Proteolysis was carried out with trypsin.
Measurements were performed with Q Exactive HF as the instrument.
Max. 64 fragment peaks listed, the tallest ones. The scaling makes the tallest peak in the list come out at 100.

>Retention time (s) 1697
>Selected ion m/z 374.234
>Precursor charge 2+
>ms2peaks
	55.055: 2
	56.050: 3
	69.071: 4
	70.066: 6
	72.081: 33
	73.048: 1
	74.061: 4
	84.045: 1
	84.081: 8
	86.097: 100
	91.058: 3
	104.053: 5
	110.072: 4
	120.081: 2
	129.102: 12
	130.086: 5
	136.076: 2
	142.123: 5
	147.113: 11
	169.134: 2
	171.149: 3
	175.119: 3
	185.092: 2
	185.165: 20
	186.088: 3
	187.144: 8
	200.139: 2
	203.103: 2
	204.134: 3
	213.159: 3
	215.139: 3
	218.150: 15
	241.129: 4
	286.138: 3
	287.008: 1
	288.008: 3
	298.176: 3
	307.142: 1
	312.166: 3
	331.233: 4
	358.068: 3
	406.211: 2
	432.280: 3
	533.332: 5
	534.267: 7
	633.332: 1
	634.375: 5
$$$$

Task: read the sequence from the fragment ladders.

Precursor neutral mass is 746.453 Da (m/z 374.234, charge state 2+).

y ladder as read from the C-terminus, with water plus a proton (19.018) as the base:
y1 147.113: +128.095 = K
y2 218.150: +71.037 = A
y3 331.233: +113.083 = L/I
y4 432.280: +101.047 = T
y5 533.332: +101.052 = T
y6 634.375: +101.043 = T
Last y ion to MH+: 113.09 = L/I

Match: ITTTLAK, calculated mass 746.454 Da. The ladders do not distinguish L from I.

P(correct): 99%
Peaks accounted for: y1 at 147.11, y2 at 218.15, y3 at 331.23, y4 at 432.28, y5 at 533.33, y6 at 634.38, b2 at 215.14, y1-H2O at 129.10, y1-NH3 at 130.09, y2-H2O at 200.14, b3-H2O at 298.18, a2 at 187.14, int TT-H2O at 185.09, int TT at 203.10, Imm-T at 74.06, Imm-K-NH3 at 84.08, Imm-L/I at 86.10